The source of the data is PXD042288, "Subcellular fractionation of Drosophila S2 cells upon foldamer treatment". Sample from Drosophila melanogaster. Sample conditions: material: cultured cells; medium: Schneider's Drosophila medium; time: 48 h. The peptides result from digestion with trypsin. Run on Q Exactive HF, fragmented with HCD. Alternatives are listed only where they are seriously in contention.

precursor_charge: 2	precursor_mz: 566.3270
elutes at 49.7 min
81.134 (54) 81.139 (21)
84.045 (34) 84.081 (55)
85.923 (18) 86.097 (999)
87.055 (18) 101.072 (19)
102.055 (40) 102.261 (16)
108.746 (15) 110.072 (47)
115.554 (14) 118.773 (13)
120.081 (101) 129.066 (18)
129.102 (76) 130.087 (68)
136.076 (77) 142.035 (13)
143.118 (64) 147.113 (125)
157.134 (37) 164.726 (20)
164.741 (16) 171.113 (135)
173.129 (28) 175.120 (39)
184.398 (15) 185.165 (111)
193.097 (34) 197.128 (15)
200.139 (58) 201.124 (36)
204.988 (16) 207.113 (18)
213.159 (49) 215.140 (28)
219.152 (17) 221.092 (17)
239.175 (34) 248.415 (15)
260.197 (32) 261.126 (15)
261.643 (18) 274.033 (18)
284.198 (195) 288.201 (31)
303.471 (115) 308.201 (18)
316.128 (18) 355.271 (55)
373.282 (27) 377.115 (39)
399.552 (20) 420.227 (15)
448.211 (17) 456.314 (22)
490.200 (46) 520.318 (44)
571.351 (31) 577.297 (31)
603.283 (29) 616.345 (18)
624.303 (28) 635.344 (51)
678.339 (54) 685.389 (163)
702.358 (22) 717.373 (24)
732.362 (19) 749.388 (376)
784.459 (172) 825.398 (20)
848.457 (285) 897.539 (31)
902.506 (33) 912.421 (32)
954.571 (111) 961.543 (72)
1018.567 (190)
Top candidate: LGLVNDM(+15.99)LLK
ID confidence: 99%
PTMs: oxidation on M7
Mass error: +2.2 ppm
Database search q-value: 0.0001
Observed mass: 1130.639 Da
Order not shown by the fragments: none
Peaks accounted for:
147.113  y1
260.197  y2
373.282  y3
520.318  y4
635.344  y5
749.388  y6
848.457  y7
961.543  y8
1018.567  y9
171.113  b2
284.198  b3
129.102  y1-H2O
130.087  y1-NH3
355.271  y3-H2O
571.351  y5-CH4SO
685.389  y6-CH4SO
732.362  y6-NH3
784.459  y7-CH4SO
897.539  y8-CH4SO
954.571  y9-CH4SO
143.118  a2
185.165  int(LV-CO)
213.159  int(LV)
261.126  int(M(+15.99)L)
377.115  int(NDM(+15.99))
490.200  int(NDM(+15.99)L)
84.081  imm K-NH3
86.097  imm L/I
87.055  imm N